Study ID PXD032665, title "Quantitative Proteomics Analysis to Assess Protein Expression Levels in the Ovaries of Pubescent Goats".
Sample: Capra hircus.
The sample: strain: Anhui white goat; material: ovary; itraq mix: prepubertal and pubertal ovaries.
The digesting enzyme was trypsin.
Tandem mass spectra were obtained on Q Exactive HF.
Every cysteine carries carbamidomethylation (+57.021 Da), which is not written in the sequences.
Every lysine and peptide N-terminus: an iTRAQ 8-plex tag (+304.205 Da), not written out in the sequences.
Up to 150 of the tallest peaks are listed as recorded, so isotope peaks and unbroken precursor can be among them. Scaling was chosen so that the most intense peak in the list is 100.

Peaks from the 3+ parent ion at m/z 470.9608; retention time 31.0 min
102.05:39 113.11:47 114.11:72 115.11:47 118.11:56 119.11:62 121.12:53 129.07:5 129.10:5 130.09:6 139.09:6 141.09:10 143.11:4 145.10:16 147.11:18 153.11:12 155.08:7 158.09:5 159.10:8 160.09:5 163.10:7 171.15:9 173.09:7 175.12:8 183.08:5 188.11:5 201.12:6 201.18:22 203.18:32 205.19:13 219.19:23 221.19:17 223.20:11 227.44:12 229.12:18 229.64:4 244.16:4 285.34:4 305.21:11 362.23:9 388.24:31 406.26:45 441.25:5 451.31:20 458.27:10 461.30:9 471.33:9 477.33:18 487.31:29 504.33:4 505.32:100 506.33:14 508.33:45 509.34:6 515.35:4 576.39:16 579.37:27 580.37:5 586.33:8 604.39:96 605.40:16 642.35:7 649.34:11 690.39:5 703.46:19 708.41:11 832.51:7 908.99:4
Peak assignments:
451.31 → y1 +K
508.33 → y2 +G
579.37 → y3 +A
708.41 → y4 +E
406.26 → b1 +T
505.32 → b2 +V
604.39 → b3 +V
703.46 → b4 +V
832.51 → b5 +E
487.31 → b2-H2O
477.33 → a2
576.39 → a3
129.07 → int. AG
229.12 → int. VE
102.05 → imm. E
113.11 → reporter
114.11 → reporter
115.11 → reporter
118.11 → reporter
119.11 → reporter
121.12 → reporter
506.33 → b2 isotope
509.34 → y2 isotope
580.37 → y3 isotope
605.40 → b3 isotope
Sequence: TVVVEAGK
Confidence: secure
Formula: C49[13C]14H111N15[15N]2O18
Calculated mass: 1409.8703 Da
Precursor mass error: -6.9 ppm
Bond coverage: 7 of 7
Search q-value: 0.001
Neutral mass: 1409.861 Da
Residues whose order the peaks leave open: none